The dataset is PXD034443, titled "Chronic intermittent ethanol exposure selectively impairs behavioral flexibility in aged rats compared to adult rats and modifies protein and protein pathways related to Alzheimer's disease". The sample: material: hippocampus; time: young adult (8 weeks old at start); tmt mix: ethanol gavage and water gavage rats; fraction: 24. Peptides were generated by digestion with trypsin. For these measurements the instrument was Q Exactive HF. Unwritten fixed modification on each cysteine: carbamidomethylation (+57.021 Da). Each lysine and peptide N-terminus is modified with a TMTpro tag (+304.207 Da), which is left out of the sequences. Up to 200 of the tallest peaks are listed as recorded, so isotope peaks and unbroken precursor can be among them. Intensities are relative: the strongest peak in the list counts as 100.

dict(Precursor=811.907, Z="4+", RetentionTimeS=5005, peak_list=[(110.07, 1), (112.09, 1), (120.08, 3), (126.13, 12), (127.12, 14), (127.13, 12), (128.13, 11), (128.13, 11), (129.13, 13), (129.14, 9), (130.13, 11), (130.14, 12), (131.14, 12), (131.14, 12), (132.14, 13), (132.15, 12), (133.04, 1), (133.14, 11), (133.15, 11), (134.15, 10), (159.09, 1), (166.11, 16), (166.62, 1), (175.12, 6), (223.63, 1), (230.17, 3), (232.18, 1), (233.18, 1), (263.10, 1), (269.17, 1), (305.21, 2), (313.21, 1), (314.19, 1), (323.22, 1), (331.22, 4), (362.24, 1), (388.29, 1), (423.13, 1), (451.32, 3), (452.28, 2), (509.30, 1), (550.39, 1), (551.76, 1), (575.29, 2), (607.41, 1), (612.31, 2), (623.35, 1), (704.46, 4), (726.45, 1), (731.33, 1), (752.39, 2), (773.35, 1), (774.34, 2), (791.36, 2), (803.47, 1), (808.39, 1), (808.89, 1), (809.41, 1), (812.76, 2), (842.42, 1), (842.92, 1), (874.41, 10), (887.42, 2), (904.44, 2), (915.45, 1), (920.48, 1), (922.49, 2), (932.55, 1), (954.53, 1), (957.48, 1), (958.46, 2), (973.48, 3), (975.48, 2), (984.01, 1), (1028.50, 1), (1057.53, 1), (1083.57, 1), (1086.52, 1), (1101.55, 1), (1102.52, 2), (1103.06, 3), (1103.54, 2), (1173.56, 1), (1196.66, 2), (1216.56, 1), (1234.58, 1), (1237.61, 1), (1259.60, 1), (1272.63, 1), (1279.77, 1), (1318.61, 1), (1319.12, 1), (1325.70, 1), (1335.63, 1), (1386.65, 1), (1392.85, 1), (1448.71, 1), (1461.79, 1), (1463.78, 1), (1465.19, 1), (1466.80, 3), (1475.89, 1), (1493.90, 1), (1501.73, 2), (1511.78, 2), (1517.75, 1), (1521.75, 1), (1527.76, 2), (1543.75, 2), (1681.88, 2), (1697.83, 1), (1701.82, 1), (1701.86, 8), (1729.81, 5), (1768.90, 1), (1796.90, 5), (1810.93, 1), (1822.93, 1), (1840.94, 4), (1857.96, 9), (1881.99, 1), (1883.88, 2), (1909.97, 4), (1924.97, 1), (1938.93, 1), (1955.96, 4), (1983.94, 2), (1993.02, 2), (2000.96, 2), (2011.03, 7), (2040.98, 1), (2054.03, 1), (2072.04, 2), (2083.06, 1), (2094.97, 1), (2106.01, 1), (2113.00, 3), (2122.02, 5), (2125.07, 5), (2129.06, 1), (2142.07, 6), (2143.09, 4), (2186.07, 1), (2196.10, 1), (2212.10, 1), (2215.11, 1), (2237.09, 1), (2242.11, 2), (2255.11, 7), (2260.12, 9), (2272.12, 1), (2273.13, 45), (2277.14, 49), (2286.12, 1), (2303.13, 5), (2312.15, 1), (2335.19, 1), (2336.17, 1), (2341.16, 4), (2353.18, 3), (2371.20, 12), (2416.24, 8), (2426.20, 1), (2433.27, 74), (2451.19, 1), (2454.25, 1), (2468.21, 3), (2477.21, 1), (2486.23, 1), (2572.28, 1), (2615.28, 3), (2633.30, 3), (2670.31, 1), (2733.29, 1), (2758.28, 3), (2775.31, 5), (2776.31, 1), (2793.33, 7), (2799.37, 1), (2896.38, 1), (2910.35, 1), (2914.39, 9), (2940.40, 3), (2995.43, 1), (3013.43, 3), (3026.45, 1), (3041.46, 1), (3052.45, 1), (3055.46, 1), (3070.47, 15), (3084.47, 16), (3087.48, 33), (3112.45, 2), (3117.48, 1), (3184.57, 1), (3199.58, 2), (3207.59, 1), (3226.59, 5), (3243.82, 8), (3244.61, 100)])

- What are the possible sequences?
  FCFDVEAVDRPGVITMQALSEEDRR [almost certain, 99%]

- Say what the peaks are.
  175.12 y1, 331.22 y2, 166.11 y2++, 223.63 y3++, 575.29 y4, 791.36 y6, 904.44 y7, 975.48 y8, 1103.54 y9, 1234.58 y10, 1335.63 y11, 1448.71 y12, 1701.86 y15, 1857.96 y16, 2072.04 y18, 2272.12 y20, 2371.20 y21, 2486.23 y22, 2633.30 y23, 2793.33 y24, 452.28 b1, 612.31 b2, 874.41 b4, 973.48 b5, 1102.52 b6, 1173.56 b7, 1272.63 b8, 1543.75 b10, 1697.83 b12, 1796.90 b13, 1909.97 b14, 2011.03 b15, 2142.07 b16, 2341.16 b18, 2454.25 b19, 2670.31 b21, 2799.37 b22, 2914.39 b23, 3070.47 b24, 313.21 y2-H2O, 314.19 y2-NH3, 773.35 y6-H2O, 774.34 y6-NH3, 887.42 y7-NH3, 957.48 y8-H2O, 958.46 y8-NH3, 1086.52 y9-NH3, 1216.56 y10-H2O, 1318.61 y11-NH3, 842.42 y15-H2O++, 1840.94 y16-NH3, 920.48 y16-H2O++, 1955.96 y17-NH3, 2054.03 y18-H2O, 2255.11 y20-NH3, 2353.18 y21-H2O, 2468.21 y22-H2O, 2615.28 y23-H2O, 2775.31 y24-H2O, 1993.02 b15-H2O, 2896.38 b23-H2O, 1768.90 a13, 1881.99 a14, 3244.61 precursor, 423.13 int(CFD), 112.09 immonium R-NH3, 120.08 immonium F, 133.04 immonium C(cam), 305.21 whole tag, 126.13 tag reporter, 127.12 tag reporter, 127.13 tag reporter, 128.13 tag reporter, 128.13 tag reporter, 129.13 tag reporter, 129.14 tag reporter, 130.13 tag reporter, 130.14 tag reporter, 131.14 tag reporter, 131.14 tag reporter, 132.14 tag reporter, 132.15 tag reporter, 133.14 tag reporter, 133.15 tag reporter, 134.15 tag reporter, 166.62 y2++ isotope, 842.92 y15-H2O++ isotope, 2143.09 b16 isotope, 2776.31 y24-H2O isotope

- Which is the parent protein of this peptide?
  Rho GTPase-activating protein 26 (Arhgap26, A0A8I6APL5), residues 334 to 358.